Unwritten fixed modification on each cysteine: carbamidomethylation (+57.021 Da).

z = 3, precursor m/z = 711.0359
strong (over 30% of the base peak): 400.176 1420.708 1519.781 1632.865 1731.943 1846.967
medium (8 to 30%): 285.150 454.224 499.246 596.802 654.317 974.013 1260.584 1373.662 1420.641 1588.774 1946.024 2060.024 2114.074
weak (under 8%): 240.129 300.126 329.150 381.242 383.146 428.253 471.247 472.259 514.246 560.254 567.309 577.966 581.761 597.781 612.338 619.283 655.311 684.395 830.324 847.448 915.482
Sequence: ANVDVIVIDSAHGHSENILK (0.90)
Modifications: none; Monoisotopic mass: 2130.1069 Da; Share of listed intensity explained: 69%; Backbone bonds with an ion: 8 of 19; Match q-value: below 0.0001; Neutral mass: 2130.086 Da
Fragment annotation: 285.150 b3, 400.176 b4, 499.246 b5, 596.802 y11^2, 612.338 b6, 654.317 y12^2, 915.482 y17-NH3^2, 1420.708 y13, 1519.781 y14, 1632.865 y15, 1731.943 y16, 1846.967 y17, 1946.024 y18

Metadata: The proteins underwent trypsin digestion.